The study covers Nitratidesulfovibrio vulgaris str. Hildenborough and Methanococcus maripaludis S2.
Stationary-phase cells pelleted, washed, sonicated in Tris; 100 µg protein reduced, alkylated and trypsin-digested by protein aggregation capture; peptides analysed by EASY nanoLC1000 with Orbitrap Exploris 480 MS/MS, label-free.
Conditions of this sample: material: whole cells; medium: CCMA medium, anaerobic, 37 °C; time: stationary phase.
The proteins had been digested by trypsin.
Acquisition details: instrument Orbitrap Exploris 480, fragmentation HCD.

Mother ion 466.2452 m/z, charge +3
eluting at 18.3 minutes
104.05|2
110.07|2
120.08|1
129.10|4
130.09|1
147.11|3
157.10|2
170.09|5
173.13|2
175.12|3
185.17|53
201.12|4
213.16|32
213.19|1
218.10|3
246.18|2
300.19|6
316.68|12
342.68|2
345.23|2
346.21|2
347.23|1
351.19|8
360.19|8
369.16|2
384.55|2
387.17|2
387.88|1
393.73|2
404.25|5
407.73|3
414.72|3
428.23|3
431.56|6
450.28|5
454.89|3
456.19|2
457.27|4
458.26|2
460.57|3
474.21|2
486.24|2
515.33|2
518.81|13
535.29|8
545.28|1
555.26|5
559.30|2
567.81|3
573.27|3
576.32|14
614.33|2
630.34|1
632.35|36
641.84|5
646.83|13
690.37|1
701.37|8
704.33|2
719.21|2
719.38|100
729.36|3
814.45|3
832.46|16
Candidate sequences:
1) NMDHLRDGIGLR - 90%
Elemental formula: C57H97N21O18S
Calculated monoisotopic mass: 1395.7041 Da
Precursor mass error: +6.9 ppm
Matched intensity: 15%
Bonds covered: 9 of 11
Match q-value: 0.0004
Protein: Protein translocase subunit SecA (secA, Q72DV4)
Species: Nitratidesulfovibrio vulgaris
Residues the ladder does not order: R6-D7, G8-I9
Interpreted peaks: imm M 104.05, imm H 110.07, y1+ 175.12, a2+ 218.10, y3+ 345.23, y9+++ 346.21, y10+++ 384.55, y7++ 393.73, y11+++ 428.23, y8++ 450.28, parent-NH3+++ 460.57, y5+ 515.33, y9++ 518.81, b10++ 555.26, y10++ 576.32, y11++ 641.84